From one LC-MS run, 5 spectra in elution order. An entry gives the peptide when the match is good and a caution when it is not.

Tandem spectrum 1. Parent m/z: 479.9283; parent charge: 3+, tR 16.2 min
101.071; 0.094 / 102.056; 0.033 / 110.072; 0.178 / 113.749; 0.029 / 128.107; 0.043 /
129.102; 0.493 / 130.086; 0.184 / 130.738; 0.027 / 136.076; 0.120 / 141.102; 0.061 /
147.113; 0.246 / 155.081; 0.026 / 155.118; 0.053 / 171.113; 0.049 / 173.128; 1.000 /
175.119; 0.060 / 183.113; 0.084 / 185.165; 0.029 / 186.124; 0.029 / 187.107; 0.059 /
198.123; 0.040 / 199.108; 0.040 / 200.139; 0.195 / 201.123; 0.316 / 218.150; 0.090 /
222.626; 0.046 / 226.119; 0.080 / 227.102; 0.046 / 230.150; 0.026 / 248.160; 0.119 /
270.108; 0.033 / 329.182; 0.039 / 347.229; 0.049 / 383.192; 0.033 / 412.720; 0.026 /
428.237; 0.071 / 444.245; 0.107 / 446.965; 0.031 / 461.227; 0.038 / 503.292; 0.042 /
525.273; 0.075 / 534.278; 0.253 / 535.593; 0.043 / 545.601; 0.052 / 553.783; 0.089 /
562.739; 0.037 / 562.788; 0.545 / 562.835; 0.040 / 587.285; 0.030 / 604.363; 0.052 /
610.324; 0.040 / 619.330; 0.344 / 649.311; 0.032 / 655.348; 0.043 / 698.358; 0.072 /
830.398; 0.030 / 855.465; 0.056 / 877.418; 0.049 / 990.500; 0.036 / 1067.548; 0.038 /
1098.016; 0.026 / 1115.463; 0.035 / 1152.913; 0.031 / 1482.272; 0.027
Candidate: TVIGPDGH[Carbamidomethyl]KEVTK
Confidence: 0.70
Other possibilities: something unlisted (confidence 0.30)
What each peak is:
101.071; 0.094 = n/a / 102.056; 0.033 = imm(E) / 110.072; 0.178 = imm(H) / 113.749; 0.029 = n/a / 128.107; 0.043 = n/a /
129.102; 0.493 = y1-H2O / 130.086; 0.184 = y1-NH3 / 130.738; 0.027 = n/a / 136.076; 0.120 = n/a / 141.102; 0.061 = n/a /
147.113; 0.246 = y1 / 155.081; 0.026 = int(GP) / 155.118; 0.053 = n/a / 171.113; 0.049 = int(IG) / 173.128; 1.000 = a2 /
175.119; 0.060 = n/a / 183.113; 0.084 = b2-H2O / 185.165; 0.029 = n/a / 186.124; 0.029 = n/a / 187.107; 0.059 = n/a /
198.123; 0.040 = n/a / 199.108; 0.040 = n/a / 200.139; 0.195 = n/a / 201.123; 0.316 = b2 / 218.150; 0.090 = n/a /
222.626; 0.046 = n/a / 226.119; 0.080 = n/a / 227.102; 0.046 = n/a / 230.150; 0.026 = y2-H2O / 248.160; 0.119 = y2 /
270.108; 0.033 = int(GPD) / 329.182; 0.039 = n/a / 347.229; 0.049 = y3 / 383.192; 0.033 = int(IGPD) / 412.720; 0.026 = n/a /
428.237; 0.071 = y7 2+ / 444.245; 0.107 = n/a / 446.965; 0.031 = n/a / 461.227; 0.038 = n/a / 503.292; 0.042 = n/a /
525.273; 0.075 = y9-H2O 2+ / 534.278; 0.253 = y9 2+ / 535.593; 0.043 = n/a / 545.601; 0.052 = n/a / 553.783; 0.089 = y10-H2O 2+ /
562.739; 0.037 = n/a / 562.788; 0.545 = y10 2+ / 562.835; 0.040 = n/a / 587.285; 0.030 = n/a / 604.363; 0.052 = y5 /
610.324; 0.040 = y11-H2O 2+ / 619.330; 0.344 = y11 2+ / 649.311; 0.032 = n/a / 655.348; 0.043 = n/a / 698.358; 0.072 = n/a /
830.398; 0.030 = n/a / 855.465; 0.056 = y7 / 877.418; 0.049 = n/a / 990.500; 0.036 = n/a / 1067.548; 0.038 = y9 /
1098.016; 0.026 = n/a / 1115.463; 0.035 = n/a / 1152.913; 0.031 = n/a / 1482.272; 0.027 = n/a

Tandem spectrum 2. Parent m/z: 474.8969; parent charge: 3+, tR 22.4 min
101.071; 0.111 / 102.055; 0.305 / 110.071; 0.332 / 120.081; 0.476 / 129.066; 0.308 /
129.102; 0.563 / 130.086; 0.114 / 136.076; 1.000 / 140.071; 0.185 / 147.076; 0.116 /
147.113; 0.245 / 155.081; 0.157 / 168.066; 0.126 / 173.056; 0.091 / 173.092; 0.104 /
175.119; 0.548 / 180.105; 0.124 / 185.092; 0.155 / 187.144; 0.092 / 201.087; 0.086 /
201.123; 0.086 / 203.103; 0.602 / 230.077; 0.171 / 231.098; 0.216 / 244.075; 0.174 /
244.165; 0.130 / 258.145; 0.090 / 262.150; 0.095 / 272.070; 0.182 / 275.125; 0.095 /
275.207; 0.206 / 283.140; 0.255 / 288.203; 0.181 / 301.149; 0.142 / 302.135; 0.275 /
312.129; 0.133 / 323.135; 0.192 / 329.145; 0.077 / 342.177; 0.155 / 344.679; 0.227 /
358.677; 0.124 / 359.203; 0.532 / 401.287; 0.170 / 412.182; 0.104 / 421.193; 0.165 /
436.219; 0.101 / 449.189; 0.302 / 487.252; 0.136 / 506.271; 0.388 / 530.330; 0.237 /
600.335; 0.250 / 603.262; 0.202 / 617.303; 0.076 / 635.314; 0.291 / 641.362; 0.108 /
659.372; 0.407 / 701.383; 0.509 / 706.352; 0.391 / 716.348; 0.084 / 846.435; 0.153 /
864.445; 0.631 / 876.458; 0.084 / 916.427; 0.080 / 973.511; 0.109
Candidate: TEGDGVYTLN[Ammonia-loss]DKK
Confidence: 0.70
Other possibilities: something unlisted (confidence 0.30)
What each peak is:
101.071; 0.111 = n/a / 102.055; 0.305 = imm(E) / 110.071; 0.332 = n/a / 120.081; 0.476 = n/a / 129.066; 0.308 = n/a /
129.102; 0.563 = y1-H2O / 130.086; 0.114 = y1-NH3 / 136.076; 1.000 = imm(Y) / 140.071; 0.185 = n/a / 147.076; 0.116 = n/a /
147.113; 0.245 = y1 / 155.081; 0.157 = n/a / 168.066; 0.126 = n/a / 173.056; 0.091 = n/a / 173.092; 0.104 = n/a /
175.119; 0.548 = n/a / 180.105; 0.124 = n/a / 185.092; 0.155 = n/a / 187.144; 0.092 = n/a / 201.087; 0.086 = n/a /
201.123; 0.086 = n/a / 203.103; 0.602 = a2 / 230.077; 0.171 = int(GDG) / 231.098; 0.216 = b2 / 244.075; 0.174 = n/a /
244.165; 0.130 = n/a / 258.145; 0.090 = n/a / 262.150; 0.095 = n/a / 272.070; 0.182 = n/a / 275.125; 0.095 = n/a /
275.207; 0.206 = y2 / 283.140; 0.255 = n/a / 288.203; 0.181 = n/a / 301.149; 0.142 = n/a / 302.135; 0.275 = n/a /
312.129; 0.133 = n/a / 323.135; 0.192 = n/a / 329.145; 0.077 = int(GDGV) / 342.177; 0.155 = n/a / 344.679; 0.227 = n/a /
358.677; 0.124 = n/a / 359.203; 0.532 = n/a / 401.287; 0.170 = n/a / 412.182; 0.104 = n/a / 421.193; 0.165 = n/a /
436.219; 0.101 = n/a / 449.189; 0.302 = n/a / 487.252; 0.136 = y4 / 506.271; 0.388 = n/a / 530.330; 0.237 = n/a /
600.335; 0.250 = y5 / 603.262; 0.202 = n/a / 617.303; 0.076 = n/a / 635.314; 0.291 = n/a / 641.362; 0.108 = n/a /
659.372; 0.407 = n/a / 701.383; 0.509 = y6 / 706.352; 0.391 = n/a / 716.348; 0.084 = n/a / 846.435; 0.153 = y7-H2O /
864.445; 0.631 = y7 / 876.458; 0.084 = n/a / 916.427; 0.080 = n/a / 973.511; 0.109 = n/a

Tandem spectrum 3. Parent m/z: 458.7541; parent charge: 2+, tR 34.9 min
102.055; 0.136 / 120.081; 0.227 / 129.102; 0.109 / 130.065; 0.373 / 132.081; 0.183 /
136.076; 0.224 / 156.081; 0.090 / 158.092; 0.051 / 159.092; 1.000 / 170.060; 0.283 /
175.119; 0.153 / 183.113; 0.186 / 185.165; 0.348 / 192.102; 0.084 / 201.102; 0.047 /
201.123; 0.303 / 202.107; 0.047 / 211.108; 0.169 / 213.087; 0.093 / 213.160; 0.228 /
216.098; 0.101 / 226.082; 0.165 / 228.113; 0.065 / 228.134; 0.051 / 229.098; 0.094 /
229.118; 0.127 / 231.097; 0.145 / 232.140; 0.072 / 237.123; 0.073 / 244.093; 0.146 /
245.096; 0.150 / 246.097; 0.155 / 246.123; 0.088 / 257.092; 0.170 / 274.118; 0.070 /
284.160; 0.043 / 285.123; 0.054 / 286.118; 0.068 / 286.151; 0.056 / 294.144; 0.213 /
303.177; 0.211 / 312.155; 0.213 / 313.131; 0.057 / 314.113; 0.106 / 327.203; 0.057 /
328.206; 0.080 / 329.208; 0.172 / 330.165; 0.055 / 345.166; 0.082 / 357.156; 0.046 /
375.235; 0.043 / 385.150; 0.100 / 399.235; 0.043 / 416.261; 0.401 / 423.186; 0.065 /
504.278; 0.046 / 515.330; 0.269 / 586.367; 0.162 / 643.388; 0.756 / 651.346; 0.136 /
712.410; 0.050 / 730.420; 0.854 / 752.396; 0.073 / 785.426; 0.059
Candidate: WSGAVLAGR
Confidence: 0.99
Elemental formula: C41H65N13O11
Error: +1.1 ppm
Protein: Alpha-1B-glycoprotein (A1BG, P04217)
Protein positions: 409-417
What each peak is:
102.055; 0.136 = n/a / 120.081; 0.227 = n/a / 129.102; 0.109 = n/a / 130.065; 0.373 = n/a / 132.081; 0.183 = n/a /
136.076; 0.224 = n/a / 156.081; 0.090 = n/a / 158.092; 0.051 = y1-NH3 / 159.092; 1.000 = imm(W) / 170.060; 0.283 = n/a /
175.119; 0.153 = y1 / 183.113; 0.186 = n/a / 185.165; 0.348 = int(VL-CO) / 192.102; 0.084 = n/a / 201.102; 0.047 = n/a /
201.123; 0.303 = n/a / 202.107; 0.047 = n/a / 211.108; 0.169 = n/a / 213.087; 0.093 = n/a / 213.160; 0.228 = int(VL) /
216.098; 0.101 = int(SGA) / 226.082; 0.165 = n/a / 228.113; 0.065 = n/a / 228.134; 0.051 = int(GAV) / 229.098; 0.094 = n/a /
229.118; 0.127 = n/a / 231.097; 0.145 = n/a / 232.140; 0.072 = y2 / 237.123; 0.073 = n/a / 244.093; 0.146 = n/a /
245.096; 0.150 = n/a / 246.097; 0.155 = n/a / 246.123; 0.088 = a2 / 257.092; 0.170 = n/a / 274.118; 0.070 = b2 /
284.160; 0.043 = n/a / 285.123; 0.054 = n/a / 286.118; 0.068 = n/a / 286.151; 0.056 = y3-NH3 / 294.144; 0.213 = n/a /
303.177; 0.211 = y3 / 312.155; 0.213 = n/a / 313.131; 0.057 = b3-H2O / 314.113; 0.106 = n/a / 327.203; 0.057 = n/a /
328.206; 0.080 = n/a / 329.208; 0.172 = n/a / 330.165; 0.055 = n/a / 345.166; 0.082 = n/a / 357.156; 0.046 = n/a /
375.235; 0.043 = n/a / 385.150; 0.100 = n/a / 399.235; 0.043 = y4-NH3 / 416.261; 0.401 = y4 / 423.186; 0.065 = n/a /
504.278; 0.046 = n/a / 515.330; 0.269 = y5 / 586.367; 0.162 = y6 / 643.388; 0.756 = y7 / 651.346; 0.136 = n/a /
712.410; 0.050 = y8-H2O / 730.420; 0.854 = y8 / 752.396; 0.073 = n/a / 785.426; 0.059 = n/a

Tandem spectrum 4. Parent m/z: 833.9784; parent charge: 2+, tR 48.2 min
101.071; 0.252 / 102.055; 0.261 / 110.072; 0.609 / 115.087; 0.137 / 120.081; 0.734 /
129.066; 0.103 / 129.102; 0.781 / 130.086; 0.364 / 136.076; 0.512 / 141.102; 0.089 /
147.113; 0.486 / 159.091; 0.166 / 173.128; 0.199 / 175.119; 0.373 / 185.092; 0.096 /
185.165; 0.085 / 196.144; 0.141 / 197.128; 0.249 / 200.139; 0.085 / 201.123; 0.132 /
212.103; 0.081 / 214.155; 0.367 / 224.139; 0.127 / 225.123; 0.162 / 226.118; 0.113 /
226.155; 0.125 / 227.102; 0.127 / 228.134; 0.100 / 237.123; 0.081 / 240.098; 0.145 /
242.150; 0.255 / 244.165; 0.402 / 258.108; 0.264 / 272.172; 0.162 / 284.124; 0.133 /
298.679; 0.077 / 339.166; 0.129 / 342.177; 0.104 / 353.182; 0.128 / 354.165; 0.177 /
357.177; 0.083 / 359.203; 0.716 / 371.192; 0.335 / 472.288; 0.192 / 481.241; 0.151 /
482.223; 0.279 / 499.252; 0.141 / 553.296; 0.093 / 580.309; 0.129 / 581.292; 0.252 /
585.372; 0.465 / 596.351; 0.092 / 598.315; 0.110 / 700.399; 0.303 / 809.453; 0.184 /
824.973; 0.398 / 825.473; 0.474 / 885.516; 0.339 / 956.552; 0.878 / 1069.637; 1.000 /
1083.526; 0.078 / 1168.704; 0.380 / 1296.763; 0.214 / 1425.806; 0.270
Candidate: QLEQVIAK[Carbamidomethyl]DLLPSR
Confidence: 0.75
Other possibilities: something unlisted (confidence 0.25)
What each peak is:
101.071; 0.252 = a1 / 102.055; 0.261 = imm(E) / 110.072; 0.609 = n/a / 115.087; 0.137 = n/a / 120.081; 0.734 = n/a /
129.066; 0.103 = n/a / 129.102; 0.781 = n/a / 130.086; 0.364 = n/a / 136.076; 0.512 = n/a / 141.102; 0.089 = n/a /
147.113; 0.486 = n/a / 159.091; 0.166 = n/a / 173.128; 0.199 = n/a / 175.119; 0.373 = y1 / 185.092; 0.096 = int(PS) /
185.165; 0.085 = n/a / 196.144; 0.141 = n/a / 197.128; 0.249 = n/a / 200.139; 0.085 = int(QV-CO) / 201.123; 0.132 = n/a /
212.103; 0.081 = n/a / 214.155; 0.367 = a2 / 224.139; 0.127 = b2-H2O / 225.123; 0.162 = b2-NH3 / 226.118; 0.113 = n/a /
226.155; 0.125 = n/a / 227.102; 0.127 = n/a / 228.134; 0.100 = int(QV) / 237.123; 0.081 = n/a / 240.098; 0.145 = int(EQ-H2O) /
242.150; 0.255 = b2 / 244.165; 0.402 = n/a / 258.108; 0.264 = int(EQ) / 272.172; 0.162 = n/a / 284.124; 0.133 = n/a /
298.679; 0.077 = n/a / 339.166; 0.129 = int(EQV-H2O) / 342.177; 0.104 = y3-NH3 / 353.182; 0.128 = b3-H2O / 354.165; 0.177 = b3-NH3 /
357.177; 0.083 = int(EQV) / 359.203; 0.716 = y3 / 371.192; 0.335 = b3 / 472.288; 0.192 = y4 / 481.241; 0.151 = b4-H2O /
482.223; 0.279 = b4-NH3 / 499.252; 0.141 = b4 / 553.296; 0.093 = n/a / 580.309; 0.129 = b5-H2O / 581.292; 0.252 = b5-NH3 /
585.372; 0.465 = y5 / 596.351; 0.092 = n/a / 598.315; 0.110 = b5 / 700.399; 0.303 = y6 / 809.453; 0.184 = n/a /
824.973; 0.398 = prec-H2O 2+ / 825.473; 0.474 = prec-H2O 2+ M+1 / 885.516; 0.339 = y7 / 956.552; 0.878 = y8 / 1069.637; 1.000 = y9 /
1083.526; 0.078 = n/a / 1168.704; 0.380 = y10 / 1296.763; 0.214 = y11 / 1425.806; 0.270 = y12

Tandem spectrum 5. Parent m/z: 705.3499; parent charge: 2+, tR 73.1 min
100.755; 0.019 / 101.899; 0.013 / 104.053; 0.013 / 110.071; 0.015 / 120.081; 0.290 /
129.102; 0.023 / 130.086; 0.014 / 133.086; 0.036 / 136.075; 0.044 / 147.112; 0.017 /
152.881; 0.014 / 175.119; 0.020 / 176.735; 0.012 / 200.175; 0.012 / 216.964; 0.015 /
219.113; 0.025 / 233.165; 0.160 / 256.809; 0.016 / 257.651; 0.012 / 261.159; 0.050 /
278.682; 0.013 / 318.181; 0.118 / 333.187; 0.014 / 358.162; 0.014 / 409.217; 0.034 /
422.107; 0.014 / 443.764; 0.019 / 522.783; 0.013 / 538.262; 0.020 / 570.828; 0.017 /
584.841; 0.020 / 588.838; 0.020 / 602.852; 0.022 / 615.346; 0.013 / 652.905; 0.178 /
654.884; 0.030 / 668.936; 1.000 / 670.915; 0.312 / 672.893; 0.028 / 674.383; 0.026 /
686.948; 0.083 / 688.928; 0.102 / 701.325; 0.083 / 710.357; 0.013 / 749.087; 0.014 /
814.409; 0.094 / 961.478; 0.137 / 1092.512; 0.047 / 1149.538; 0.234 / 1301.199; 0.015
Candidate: FLGMFLYEYAR
Confidence: 0.99
Elemental formula: C69H96N14O16S
Error: +0.2 ppm
Protein: Albumin (ALB, P02768)
Protein positions: 350-360
What each peak is:
100.755; 0.019 = n/a / 101.899; 0.013 = n/a / 104.053; 0.013 = imm(M) / 110.071; 0.015 = n/a / 120.081; 0.290 = imm(F) /
129.102; 0.023 = n/a / 130.086; 0.014 = n/a / 133.086; 0.036 = n/a / 136.075; 0.044 = imm(Y) / 147.112; 0.017 = n/a /
152.881; 0.014 = n/a / 175.119; 0.020 = y1 / 176.735; 0.012 = n/a / 200.175; 0.012 = n/a / 216.964; 0.015 = n/a /
219.113; 0.025 = n/a / 233.165; 0.160 = a2 / 256.809; 0.016 = n/a / 257.651; 0.012 = n/a / 261.159; 0.050 = b2 /
278.682; 0.013 = n/a / 318.181; 0.118 = b3 / 333.187; 0.014 = n/a / 358.162; 0.014 = n/a / 409.217; 0.034 = y3 /
422.107; 0.014 = n/a / 443.764; 0.019 = n/a / 522.783; 0.013 = n/a / 538.262; 0.020 = y4 / 570.828; 0.017 = n/a /
584.841; 0.020 = n/a / 588.838; 0.020 = n/a / 602.852; 0.022 = n/a / 615.346; 0.013 = n/a / 652.905; 0.178 = n/a /
654.884; 0.030 = n/a / 668.936; 1.000 = n/a / 670.915; 0.312 = n/a / 672.893; 0.028 = n/a / 674.383; 0.026 = n/a /
686.948; 0.083 = n/a / 688.928; 0.102 = n/a / 701.325; 0.083 = y5 / 710.357; 0.013 = n/a / 749.087; 0.014 = n/a /
814.409; 0.094 = y6 / 961.478; 0.137 = y7 / 1092.512; 0.047 = y8 / 1149.538; 0.234 = y9 / 1301.199; 0.015 = n/a

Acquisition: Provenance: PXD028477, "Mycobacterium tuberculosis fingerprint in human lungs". The study covers Homo sapiens and Mycobacterium tuberculosis H37Rv. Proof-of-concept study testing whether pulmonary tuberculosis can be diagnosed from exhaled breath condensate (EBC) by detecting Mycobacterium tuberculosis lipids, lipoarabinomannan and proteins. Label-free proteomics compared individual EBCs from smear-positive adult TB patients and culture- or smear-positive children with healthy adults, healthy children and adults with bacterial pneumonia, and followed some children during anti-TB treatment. Experimental condition: material: exhaled breath condensate; extract: total protein, trypsin digest. The enzyme used for digestion was trypsin. These spectra were measured on Q Exactive HF-X.